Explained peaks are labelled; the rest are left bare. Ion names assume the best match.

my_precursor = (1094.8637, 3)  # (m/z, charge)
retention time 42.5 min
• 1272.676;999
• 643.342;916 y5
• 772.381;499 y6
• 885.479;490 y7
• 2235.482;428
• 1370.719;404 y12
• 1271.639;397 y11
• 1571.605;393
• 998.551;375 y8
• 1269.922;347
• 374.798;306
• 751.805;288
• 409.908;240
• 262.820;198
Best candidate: VVSDDC(cam)GTHEGIEITDIAVGSELIEPLEER
Chance of being right: 60%
Runners-up: anything else (confidence 40%)
Measured neutral mass: 3281.569 Da

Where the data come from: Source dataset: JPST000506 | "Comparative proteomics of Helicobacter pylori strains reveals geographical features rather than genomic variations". Sample details: organism: Helicobacter pylori. The protease here was trypsin.